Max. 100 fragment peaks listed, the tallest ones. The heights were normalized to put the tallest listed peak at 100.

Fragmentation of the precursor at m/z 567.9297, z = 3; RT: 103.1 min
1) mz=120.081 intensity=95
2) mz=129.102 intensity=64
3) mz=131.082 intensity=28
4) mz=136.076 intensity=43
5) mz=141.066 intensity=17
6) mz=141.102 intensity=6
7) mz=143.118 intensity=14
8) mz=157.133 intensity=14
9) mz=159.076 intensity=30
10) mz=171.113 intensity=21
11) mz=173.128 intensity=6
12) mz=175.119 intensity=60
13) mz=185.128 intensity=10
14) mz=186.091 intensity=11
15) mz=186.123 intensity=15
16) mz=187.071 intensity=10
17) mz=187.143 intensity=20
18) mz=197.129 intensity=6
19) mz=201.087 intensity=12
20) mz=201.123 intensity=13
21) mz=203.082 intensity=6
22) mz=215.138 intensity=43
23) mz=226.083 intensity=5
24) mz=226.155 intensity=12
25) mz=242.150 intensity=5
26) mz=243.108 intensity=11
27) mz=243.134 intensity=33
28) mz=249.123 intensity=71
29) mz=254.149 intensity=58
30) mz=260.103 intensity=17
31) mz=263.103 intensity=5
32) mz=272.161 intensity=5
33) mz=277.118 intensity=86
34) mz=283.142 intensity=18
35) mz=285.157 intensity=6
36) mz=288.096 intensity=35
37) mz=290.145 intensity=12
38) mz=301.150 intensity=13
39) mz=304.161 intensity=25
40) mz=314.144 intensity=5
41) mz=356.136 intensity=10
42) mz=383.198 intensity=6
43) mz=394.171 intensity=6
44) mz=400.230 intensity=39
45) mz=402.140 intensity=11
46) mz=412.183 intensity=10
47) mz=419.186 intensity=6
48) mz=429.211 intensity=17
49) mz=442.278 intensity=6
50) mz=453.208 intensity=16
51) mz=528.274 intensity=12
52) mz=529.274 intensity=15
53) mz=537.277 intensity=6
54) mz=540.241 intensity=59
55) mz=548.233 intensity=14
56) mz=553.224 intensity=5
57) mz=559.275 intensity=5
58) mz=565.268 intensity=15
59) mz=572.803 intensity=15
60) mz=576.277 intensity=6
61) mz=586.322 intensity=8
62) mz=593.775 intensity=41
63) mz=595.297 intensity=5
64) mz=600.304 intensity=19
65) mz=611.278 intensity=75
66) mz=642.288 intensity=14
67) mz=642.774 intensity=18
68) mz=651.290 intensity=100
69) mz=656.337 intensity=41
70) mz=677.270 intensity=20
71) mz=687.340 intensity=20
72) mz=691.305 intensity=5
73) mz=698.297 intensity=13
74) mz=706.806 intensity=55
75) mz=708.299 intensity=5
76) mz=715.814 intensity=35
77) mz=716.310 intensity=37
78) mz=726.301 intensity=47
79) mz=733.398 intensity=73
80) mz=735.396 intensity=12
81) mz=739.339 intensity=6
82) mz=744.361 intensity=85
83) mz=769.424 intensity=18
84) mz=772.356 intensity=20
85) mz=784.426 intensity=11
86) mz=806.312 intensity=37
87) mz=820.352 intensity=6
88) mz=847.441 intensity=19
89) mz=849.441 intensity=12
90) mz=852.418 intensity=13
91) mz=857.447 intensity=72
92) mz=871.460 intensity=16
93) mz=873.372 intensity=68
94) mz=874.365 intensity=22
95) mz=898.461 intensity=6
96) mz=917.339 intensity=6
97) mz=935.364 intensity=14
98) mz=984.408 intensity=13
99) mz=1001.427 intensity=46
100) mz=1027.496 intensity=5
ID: GTLEN(+0.98)GKQFDASYDR 99%
Mods: deamidation on N5; Calculated monoisotopic mass: 1700.7642 Da; Mass error: +1.8 ppm; Intensity explained: 49%; Bonds covered: 13 of 14; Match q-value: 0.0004; Residues whose order the peaks leave open: G1-T2
Annotated peaks: 651.290 y11++ | 120.081 imm. F | 611.278 y5 | 873.372 y7 | 175.119 y1 | 540.241 y4 | 254.149 b3-H2O | 706.806 y12-H2O++ | 726.301 y6 | 1001.427 y8 | 215.138 int. TL | 136.076 imm. Y | 593.775 y10++ | 716.310 y12++ 13C | 715.814 y12++ | 243.134 int. LE | 159.076 b2 | 131.082 a2 | 187.143 int. TL-CO | 772.356 y13++ | 642.774 y11-NH3++ | 429.211 int. N(+0.98)GKQ | 141.066 b2-H2O | 453.208 y3 | 186.123 int. GK | 565.268 y9++ | 642.288 y11-H2O++ | 301.150 int. N(+0.98)GK | 984.408 y8-NH3 | 290.145 y2 | 187.071 int. DA | 197.129 int. TL-H2O | 708.299 y6-H2O | 272.161 b3 | 263.103 int. FD

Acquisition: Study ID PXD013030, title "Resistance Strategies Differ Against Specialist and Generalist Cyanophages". Experimental condition: organism: Synechococcus; treatment: cyanophage infection. Cleavage enzyme: trypsin. Acquisition details: instrument Q Exactive, fragmentation HCD.